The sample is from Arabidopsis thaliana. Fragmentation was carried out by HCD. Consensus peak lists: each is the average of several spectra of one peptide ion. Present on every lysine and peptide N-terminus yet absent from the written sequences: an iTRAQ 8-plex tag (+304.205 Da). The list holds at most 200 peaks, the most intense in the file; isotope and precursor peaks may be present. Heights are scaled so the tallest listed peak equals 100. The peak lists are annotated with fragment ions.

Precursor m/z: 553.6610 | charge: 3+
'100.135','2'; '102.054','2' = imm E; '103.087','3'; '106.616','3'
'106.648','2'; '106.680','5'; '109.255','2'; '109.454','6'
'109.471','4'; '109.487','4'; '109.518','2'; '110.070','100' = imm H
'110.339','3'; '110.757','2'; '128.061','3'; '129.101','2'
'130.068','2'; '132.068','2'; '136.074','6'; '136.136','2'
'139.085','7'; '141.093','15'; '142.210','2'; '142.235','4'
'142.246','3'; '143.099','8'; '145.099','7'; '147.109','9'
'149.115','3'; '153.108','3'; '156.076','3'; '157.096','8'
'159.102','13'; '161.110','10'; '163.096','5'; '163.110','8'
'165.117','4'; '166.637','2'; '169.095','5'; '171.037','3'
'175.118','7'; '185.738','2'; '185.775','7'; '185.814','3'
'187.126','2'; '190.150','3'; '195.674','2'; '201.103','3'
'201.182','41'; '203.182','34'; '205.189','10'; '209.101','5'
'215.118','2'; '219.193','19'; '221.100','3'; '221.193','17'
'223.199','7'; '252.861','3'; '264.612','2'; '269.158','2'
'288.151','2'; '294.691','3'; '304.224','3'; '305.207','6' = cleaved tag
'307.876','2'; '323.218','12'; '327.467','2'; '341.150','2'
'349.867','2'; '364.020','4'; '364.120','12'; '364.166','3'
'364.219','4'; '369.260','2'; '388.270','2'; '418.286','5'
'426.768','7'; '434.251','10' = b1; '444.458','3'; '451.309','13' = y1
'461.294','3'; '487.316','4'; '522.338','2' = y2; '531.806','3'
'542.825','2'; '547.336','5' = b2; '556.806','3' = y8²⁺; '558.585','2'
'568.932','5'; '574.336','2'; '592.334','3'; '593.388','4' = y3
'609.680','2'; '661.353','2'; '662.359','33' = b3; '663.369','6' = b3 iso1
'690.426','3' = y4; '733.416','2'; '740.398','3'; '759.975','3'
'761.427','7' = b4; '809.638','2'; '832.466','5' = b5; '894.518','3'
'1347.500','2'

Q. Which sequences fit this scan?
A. ELDVAHPAAK - secure